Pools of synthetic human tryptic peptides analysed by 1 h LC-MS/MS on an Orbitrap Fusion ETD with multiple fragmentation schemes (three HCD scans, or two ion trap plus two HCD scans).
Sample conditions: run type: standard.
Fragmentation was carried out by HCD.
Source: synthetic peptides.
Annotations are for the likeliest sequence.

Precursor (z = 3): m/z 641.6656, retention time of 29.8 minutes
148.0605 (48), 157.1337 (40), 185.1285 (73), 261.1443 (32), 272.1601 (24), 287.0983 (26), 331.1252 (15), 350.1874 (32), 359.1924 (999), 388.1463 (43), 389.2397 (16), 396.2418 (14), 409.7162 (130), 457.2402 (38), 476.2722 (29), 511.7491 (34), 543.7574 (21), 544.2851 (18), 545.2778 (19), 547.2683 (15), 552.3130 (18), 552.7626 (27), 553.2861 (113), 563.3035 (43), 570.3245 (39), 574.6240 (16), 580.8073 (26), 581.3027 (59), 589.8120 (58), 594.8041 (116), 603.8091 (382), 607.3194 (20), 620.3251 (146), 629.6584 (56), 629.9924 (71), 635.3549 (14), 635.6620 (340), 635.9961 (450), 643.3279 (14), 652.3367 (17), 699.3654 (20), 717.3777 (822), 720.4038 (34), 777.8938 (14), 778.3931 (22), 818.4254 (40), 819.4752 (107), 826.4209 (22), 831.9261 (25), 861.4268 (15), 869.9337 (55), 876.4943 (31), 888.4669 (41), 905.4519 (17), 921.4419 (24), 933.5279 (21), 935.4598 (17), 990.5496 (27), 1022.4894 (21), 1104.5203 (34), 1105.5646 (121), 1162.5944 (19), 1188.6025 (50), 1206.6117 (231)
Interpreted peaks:
| m/z | ion |
|---|---|
| 148.0605 | y1 |
| 261.1443 | y2 |
| 389.2397 | y3 |
| 476.2722 | y4 |
| 563.3035 | y5 |
| 620.3251 | y6 |
| 717.3777 | y7 |
| 359.1924 | y7(2+) |
| 818.4254 | y8 |
| 409.7162 | y8(2+) |
| 1104.5203 | y12 |
| 552.7626 | y12(2+) |
| 777.8938 | y16(2+) |
| 826.4209 | y17(2+) |
| 869.9337 | y18(2+) |
| 905.4519 | y19(2+) |
| 185.1285 | b2 |
| 272.1601 | b3 |
| 607.3194 | b6 |
| 720.4038 | b7 |
| 819.4752 | b8 |
| 876.4943 | b9 |
| 1105.5646 | b12 |
| 553.2861 | b12(2+) |
| 1206.6117 | b13 |
| 603.8091 | b13(2+) |
| 652.3367 | b14(2+) |
| 831.9261 | b18(2+) |
| 888.4669 | b19(2+) |
| 699.3654 | y7-H2O |
| 350.1874 | y7-H2O(2+) |
| 543.7574 | y12-H2O(2+) |
| 861.4268 | y18-NH3(2+) |
| 544.2851 | b12-H2O(2+) |
| 1188.6025 | b13-H2O |
| 594.8041 | b13-H2O(2+) |
| 643.3279 | b14-H2O(2+) |
| 157.1337 | a2 |
| 635.6620 | prec-H2O(3+) |
| 635.9961 | prec-NH3(3+) |
| 287.0983 | int. GGGD |
| 331.1252 | int. GGDT |
| 457.2402 | int. PGSSK |
| 570.3245 | int. PGSSKL |
| 778.3931 | y16(2+) M+1 |
ID: LASPHTLVGGGDTPGSSKLE, probability 99%
Modifications: none
Precursor error: +0.2 ppm
Neutral mass: 1921.975 Da
Residues whose order the peaks leave open: H5-T6, G10-D12